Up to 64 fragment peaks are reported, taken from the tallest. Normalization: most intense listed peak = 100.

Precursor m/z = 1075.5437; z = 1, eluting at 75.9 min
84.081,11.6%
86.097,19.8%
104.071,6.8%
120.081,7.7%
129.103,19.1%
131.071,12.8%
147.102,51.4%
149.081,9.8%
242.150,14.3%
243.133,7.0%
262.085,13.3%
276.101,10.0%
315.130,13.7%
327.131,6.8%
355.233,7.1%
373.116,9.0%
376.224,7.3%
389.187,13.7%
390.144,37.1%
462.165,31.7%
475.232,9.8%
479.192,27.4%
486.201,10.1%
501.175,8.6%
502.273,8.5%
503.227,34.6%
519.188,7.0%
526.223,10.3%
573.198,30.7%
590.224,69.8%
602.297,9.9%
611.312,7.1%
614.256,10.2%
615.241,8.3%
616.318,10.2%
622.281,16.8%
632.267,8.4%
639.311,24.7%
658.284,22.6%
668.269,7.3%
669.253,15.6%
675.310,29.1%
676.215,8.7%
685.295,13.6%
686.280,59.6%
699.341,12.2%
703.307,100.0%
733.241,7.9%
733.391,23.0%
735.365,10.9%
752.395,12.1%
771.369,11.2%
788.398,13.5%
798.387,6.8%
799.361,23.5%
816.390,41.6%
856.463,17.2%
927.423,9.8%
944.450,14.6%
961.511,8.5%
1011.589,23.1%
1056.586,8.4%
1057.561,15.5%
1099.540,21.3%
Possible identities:
* AENM[+15.9949]QIIQL - confident
Modified residues: oxidation on M4; Error: -1.4 ppm; Share of listed intensity explained: 55%; Backbone bonds with an ion: 6 of 8; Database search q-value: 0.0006; Taxon: Homo sapiens
Ion assignments: 86.097: imm. L/I, 242.150: y2-H2O, 315.130: b3, 355.233: y3-H2O, 389.187: M[+15.9949]QI internal, 390.144: NM[+15.9949]Q internal, 462.165: b4, 503.227: NM[+15.9949]QI internal, 519.188: ENM[+15.9949]Q internal, 526.223: b5-CH4SO, 573.198: b5-NH3, 590.224: b5, 639.311: b6-CH4SO, 675.310: a6, 685.295: b6-H2O, 686.280: b6-NH3, 703.307: b6, 752.395: b7-CH4SO, 788.398: a7, 798.387: b7-H2O, 799.361: b7-NH3, 816.390: b7, 927.423: b8-NH3, 944.450: b8

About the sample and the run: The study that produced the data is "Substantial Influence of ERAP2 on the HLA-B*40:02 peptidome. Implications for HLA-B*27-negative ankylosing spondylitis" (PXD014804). Material from Homo sapiens was analysed. Experimental condition: strain: HMy2.C1R transfected with HLA-B*40:02; material: B lymphoblastoid cells; extract: HLA class I-bound peptides (W6/32 immunoaffinity, acid elution). No protease digestion was performed before the peptides were measured. Spectra were recorded on Q Exactive using HCD fragmentation.